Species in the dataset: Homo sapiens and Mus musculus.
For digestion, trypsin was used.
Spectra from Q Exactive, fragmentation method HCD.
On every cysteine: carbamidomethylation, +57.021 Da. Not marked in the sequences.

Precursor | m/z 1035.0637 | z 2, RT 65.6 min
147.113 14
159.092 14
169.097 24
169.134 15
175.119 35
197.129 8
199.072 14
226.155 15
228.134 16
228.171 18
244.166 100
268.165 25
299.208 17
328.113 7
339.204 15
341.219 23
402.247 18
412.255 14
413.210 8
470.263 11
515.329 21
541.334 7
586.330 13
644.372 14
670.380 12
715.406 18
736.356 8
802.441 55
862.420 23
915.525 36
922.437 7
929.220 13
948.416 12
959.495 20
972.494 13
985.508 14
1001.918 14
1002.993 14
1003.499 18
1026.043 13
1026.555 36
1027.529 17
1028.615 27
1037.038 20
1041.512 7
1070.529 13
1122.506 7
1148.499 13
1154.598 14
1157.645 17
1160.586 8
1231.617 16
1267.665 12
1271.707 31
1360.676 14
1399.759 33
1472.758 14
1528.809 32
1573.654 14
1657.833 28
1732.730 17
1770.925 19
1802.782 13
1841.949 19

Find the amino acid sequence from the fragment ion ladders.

The neutral mass is 2068.113 Da for the 2+ precursor at m/z 1035.0637.

y series | from C-terminus | start H2O + H+ (19.018):
y1 175.119: +156.101 = R
y ion 402.247: +227.128 = a gap, perhaps A + R, or L/I + N, or Q + V
y ion 515.329: +113.082 = L/I
y ion 644.372: +129.043 = E
y ion 715.406: +71.034 = A
y ion 802.441: +87.035 = S
y ion 915.525: +113.084 = L/I
y ion 1028.615: +113.090 = L/I
y ion 1157.645: +129.030 = E
y ion 1271.707: +114.062 = N
y ion 1399.759: +128.052 = Q
y ion 1528.809: +129.050 = E
y ion 1657.833: +129.024 = E
y ion 1770.925: +113.092 = L/I
y ion 1841.949: +71.024 = A
Last y -> MH+ (whole peptide): 227.17 = a gap, perhaps K + V

Stepping through the b ions from the N-terminus, beginning from a proton (1.007):
b2 228.171: +227.164 = a gap, perhaps K + V
b3 299.208: +71.037 = A
b5 541.334: +242.126 = a gap, perhaps E + L/I, or K + N
b6 670.380: +129.046 = E
b ion 1041.512: +371.132 = a stretch that the mass alone does not identify
b ion 1154.598: +113.086 = L/I
b ion 1267.665: +113.067 = L/I

Result: (227.164 Da)ALEEQNELLSAEL(227.128 Da)R, incomplete where a mass is shown. Each L may be isoleucine.

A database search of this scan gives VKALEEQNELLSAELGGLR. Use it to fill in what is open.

227.164 = VK (calculated 227.163)
227.128 = GGL (calculated 227.127)
The peptide's calculated mass is 2068.116 Da.

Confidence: very high
Explained peaks:
  175.119 y1
  228.134 int(LGG)
  228.171 b2
  299.208 b3
  341.219 int(LGGL)
  402.247 y4
  470.263 int(NELL)
  515.329 y5
  541.334 b5
  644.372 y6
  670.380 b6
  715.406 y7
  802.441 y8
  915.525 y9
  1026.043 precursor-H2O 2+
  1026.555 precursor-NH3 2+
  1028.615 y10
  1041.512 b9
  1154.598 b10
  1157.645 y11
  1267.665 b11
  1271.707 y12
  1399.759 y13
  1528.809 y14
  1657.833 y15
  1770.925 y16
  1841.949 y17